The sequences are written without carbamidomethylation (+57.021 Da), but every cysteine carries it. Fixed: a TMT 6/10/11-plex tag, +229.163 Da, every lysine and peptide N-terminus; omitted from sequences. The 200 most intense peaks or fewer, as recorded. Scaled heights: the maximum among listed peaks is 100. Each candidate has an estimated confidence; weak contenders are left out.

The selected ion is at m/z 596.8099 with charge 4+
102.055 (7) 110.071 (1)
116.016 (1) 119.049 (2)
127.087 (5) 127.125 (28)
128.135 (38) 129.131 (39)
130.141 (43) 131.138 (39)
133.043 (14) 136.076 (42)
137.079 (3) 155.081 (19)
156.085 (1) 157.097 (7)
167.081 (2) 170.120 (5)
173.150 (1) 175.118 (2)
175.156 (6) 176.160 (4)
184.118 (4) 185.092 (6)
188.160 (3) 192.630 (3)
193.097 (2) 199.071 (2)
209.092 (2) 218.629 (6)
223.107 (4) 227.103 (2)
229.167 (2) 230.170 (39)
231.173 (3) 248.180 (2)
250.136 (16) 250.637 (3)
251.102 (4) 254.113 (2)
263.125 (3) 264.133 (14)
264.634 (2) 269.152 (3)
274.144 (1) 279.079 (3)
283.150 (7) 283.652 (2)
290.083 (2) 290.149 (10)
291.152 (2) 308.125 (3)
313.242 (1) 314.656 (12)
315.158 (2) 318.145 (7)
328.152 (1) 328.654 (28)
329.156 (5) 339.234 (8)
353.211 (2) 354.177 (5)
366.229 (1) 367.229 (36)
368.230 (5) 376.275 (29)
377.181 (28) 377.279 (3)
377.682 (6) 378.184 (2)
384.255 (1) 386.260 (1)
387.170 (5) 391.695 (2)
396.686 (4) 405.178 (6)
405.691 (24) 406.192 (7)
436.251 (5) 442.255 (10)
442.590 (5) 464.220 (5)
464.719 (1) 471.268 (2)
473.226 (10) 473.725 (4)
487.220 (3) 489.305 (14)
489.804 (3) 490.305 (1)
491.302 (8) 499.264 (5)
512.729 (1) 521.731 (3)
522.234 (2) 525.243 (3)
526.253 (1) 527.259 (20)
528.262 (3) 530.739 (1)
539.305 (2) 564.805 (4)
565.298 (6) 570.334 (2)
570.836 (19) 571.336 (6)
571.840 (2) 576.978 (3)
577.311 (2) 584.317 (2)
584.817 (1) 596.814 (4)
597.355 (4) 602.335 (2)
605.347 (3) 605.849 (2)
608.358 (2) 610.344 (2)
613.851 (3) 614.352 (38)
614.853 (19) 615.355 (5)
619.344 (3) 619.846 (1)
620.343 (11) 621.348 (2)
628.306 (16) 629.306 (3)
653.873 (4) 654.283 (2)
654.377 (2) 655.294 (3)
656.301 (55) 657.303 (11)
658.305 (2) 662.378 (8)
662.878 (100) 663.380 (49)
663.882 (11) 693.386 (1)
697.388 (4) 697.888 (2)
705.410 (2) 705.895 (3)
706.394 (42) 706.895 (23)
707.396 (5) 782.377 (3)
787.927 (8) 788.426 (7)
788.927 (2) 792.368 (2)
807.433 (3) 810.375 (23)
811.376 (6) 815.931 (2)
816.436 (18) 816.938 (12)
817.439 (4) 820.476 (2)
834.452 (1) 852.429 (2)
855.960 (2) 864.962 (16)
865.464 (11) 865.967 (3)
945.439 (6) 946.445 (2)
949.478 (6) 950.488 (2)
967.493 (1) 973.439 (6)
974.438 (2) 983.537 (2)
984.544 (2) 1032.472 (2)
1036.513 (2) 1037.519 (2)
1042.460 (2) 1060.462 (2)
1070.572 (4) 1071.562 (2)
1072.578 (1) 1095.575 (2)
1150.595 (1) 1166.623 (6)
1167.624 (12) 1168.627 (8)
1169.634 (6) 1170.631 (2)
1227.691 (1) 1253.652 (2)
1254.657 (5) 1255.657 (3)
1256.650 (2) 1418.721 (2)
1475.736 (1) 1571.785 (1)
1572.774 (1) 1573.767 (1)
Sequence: HCEPGYSPSYKEDK
Chance of being right: 99%
Competing matches: none
Modified residues: only the fixed ones | Intensity explained: 81% | Neutral mass: 2383.210 Da
Assignments: 662.878 is y7++, 656.301 is b3, 663.380 is y7++ iso1, 130.141 is tag reporter, 136.076 is Imm-Y, 706.394 is y8++, 129.131 is tag reporter, 230.170 is tag ion, 131.138 is tag reporter, 128.135 is tag reporter, 614.352 is y6++, 367.229 is b1, 376.275 is y1, 377.181 is b4++, 127.125 is tag reporter, 328.654 is b3++, 405.691 is b5++, 810.375 is b5, 706.895 is y8++ iso1, 527.259 is b2, 570.836 is y5++, 614.853 is y6++ iso1, 155.081 is PG internal, 816.436 is y10++, 628.306 is a3, 864.962 is y11++, 133.043 is Imm-C(cam), 264.133 is b2++, 489.305 is y4++, 816.938 is y10++ iso1, 663.882 is y7++ iso2, 620.343 is y3, 657.303 is b3 iso1, 865.464 is y11++ iso1, 442.255 is y7+++, 339.234 is a1, 491.302 is y2, 787.927 is y9++, 406.192 is b5++ iso1, 157.097 is SP-CO internal, 788.426 is y9++ iso1, 318.145 is PGY internal, 102.055 is Imm-E, 377.682 is b4++ iso1, 571.336 is y5++ iso1, 185.092 is SP internal, 405.178 is PGYS internal, 811.376 is b5 iso1, 973.439 is b6, 949.478 is PSYKED internal, 945.439 is a6, 707.396 is y8++ iso2, 442.590 is y7+++ iso1, 127.087 is PG-CO internal, 368.230 is b1 iso1, 499.264 is a2, 329.156 is b3++ iso1, 615.355 is y6++ iso2, 223.107 is YS-CO internal, 396.686 is b5-H2O++, 653.873 is y7-H2O++, 251.102 is YS internal, 817.439 is y10++ iso2, 697.388 is y8-H2O++, 184.118 is b1++, 528.262 is b2 iso1, 377.279 is y1 iso1, 865.967 is y11++ iso2, 489.804 is y4++ iso1, 629.306 is a3 iso1, 807.433 is y10-H2O++, 231.173 is tag ion iso1, 521.731 is b7-H2O++, 605.347 is y6-H2O++, 576.978 is y11+++, 137.079 is Imm-Y iso1, 487.220 is b6++, 308.125 is GYS internal, 782.377 is a5, 946.445 is a6 iso1, 227.103 is EP internal, 654.377 is y7-H2O++ iso1, 1042.460 is b7-H2O, 1060.462 is b7, 602.335 is y3-H2O, 788.927 is y9++ iso2, 378.184 is b4++ iso2, 792.368 is b5-H2O, 950.488 is PSYKED internal iso1, 522.234 is b7-H2O++ iso1, 167.081 is SP-H2O internal, 697.888 is y8-H2O++ iso1, 608.358 is SYK internal, 855.960 is y11-H2O++, 471.268 is y8+++, 974.438 is b6 iso1, 1032.472 is a7, 264.634 is b2++ iso1, 658.305 is b3 iso2, 621.348 is y3 iso1, 209.092 is EP-H2O internal, 605.849 is y6-H2O++ iso1, 577.311 is y11+++ iso1, 705.410 is PSYK internal, 571.840 is y5++ iso2, 530.739 is b7++, 1227.691 is y6, 110.071 is Imm-H, 834.452 is PSYKE internal, 490.305 is y4++ iso2, 156.085 is PG internal iso1

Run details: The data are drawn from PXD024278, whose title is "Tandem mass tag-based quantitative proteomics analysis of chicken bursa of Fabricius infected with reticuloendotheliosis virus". The sample comes from Gallus gallus. Sample details: strain: specific-pathogen-free chicken; material: bursa of Fabricius; fraction: 8. Protease used: trypsin. Acquired on Q Exactive Plus with HCD.